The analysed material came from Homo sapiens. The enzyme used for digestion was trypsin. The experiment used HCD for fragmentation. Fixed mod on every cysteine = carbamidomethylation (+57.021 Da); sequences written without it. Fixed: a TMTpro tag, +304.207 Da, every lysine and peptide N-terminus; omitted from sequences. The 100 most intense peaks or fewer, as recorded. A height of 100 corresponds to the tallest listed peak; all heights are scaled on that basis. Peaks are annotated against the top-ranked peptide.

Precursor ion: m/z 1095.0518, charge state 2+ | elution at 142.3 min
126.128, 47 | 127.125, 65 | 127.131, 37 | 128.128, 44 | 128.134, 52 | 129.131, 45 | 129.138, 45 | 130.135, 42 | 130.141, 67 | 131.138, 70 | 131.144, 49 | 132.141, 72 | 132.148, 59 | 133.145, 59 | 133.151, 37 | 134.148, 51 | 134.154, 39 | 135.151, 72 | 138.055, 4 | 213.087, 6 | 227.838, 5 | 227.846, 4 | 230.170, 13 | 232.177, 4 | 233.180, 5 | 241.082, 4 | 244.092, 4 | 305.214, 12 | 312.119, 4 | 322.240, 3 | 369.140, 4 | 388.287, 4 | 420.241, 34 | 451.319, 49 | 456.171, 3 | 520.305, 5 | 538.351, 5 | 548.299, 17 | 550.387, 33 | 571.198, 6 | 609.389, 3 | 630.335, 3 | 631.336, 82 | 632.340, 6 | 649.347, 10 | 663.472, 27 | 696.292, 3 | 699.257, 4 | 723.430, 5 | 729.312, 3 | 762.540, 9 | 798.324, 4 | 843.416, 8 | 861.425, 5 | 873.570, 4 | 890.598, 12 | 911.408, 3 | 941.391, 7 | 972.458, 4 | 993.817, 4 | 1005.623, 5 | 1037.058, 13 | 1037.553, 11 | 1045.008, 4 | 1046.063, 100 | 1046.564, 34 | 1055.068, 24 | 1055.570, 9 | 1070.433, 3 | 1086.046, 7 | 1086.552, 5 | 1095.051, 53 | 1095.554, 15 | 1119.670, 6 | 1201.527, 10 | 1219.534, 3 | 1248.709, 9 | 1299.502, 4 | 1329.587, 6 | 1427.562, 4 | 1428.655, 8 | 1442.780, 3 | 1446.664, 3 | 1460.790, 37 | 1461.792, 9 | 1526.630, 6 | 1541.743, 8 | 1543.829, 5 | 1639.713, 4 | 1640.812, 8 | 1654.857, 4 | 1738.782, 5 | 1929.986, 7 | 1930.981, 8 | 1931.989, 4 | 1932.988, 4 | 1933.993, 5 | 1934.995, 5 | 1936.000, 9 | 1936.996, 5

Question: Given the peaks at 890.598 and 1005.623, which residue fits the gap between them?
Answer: Peak-to-peak difference 115.025; matches aspartate (D), residue mass 115.027.

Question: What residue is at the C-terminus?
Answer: Lysine (K)

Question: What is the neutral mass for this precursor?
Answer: From (m/z − 1.00728) × 2 we get 2188.089 Da.

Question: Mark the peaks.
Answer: 451.319 y1 +K; 550.387 y2 +V; 663.472 y3 +I; 762.540 y4 +V; 890.598 y5 +Q; 1005.623 y6 +D; 1119.670 y7 +N; 1248.709 y8 +E; 1460.790 y10 +PD; 420.241 b1 +D; 548.299 b2 +Q; 729.312 b3 +T(ph); 941.391 b5 +PD; 1070.433 b6 +E; 1299.502 b8 +ND; 1427.562 b9 +Q; 1526.630 b10 +V; 1639.713 b11 +I; 1738.782 b12 +V; 873.570 y5-NH3; 1442.780 y10-H2O; 1543.829 y11-H3PO4; 631.336 b3-H3PO4; 843.416 b5-H3PO4; 972.458 b6-H3PO4; 1201.527 b8-H3PO4; 1329.587 b9-H3PO4; 1428.655 b10-H3PO4; 1541.743 b11-H3PO4; 1640.812 b12-H3PO4; 520.305 a2; 1046.063 precursor-H3PO4++; 1086.046 precursor-H2O++; 1095.051 precursor++; 213.087 internal-PD; 244.092 internal-EN; 456.171 internal-PDEN; 571.198 internal-PDEND; 699.257 internal-PDENDQ; 305.214 whole tag; 126.128 tag reporter; 127.125 tag reporter; 127.131 tag reporter; 128.128 tag reporter; 128.134 tag reporter; 129.131 tag reporter; 129.138 tag reporter; 130.135 tag reporter; 130.141 tag reporter; 131.138 tag reporter; 131.144 tag reporter; 132.141 tag reporter; 132.148 tag reporter; 133.145 tag reporter; 133.151 tag reporter; 134.148 tag reporter; 134.154 tag reporter; 135.151 tag reporter; 632.340 b3-H3PO4 M+1; 1046.564 precursor-H3PO4++ M+1; 1086.552 precursor-H2O++ M+1; 1095.554 precursor++ M+1; 1461.792 y10 M+1

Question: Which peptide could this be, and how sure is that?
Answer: DQT(ph)PDENDQVIVK 99%

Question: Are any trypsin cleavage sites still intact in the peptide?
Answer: Zero missed sites.

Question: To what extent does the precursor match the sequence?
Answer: The computed m/z is 1095.0528; the error is therefore -0.9 ppm.

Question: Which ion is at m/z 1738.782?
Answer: The signal at m/z 1738.782 is annotated b12: the first 12 residues (DQTPDENDQVIV), charge 1+.

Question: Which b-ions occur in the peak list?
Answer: b1, b2, b3, b5, b6, b8, b9, b10, b11 and b12.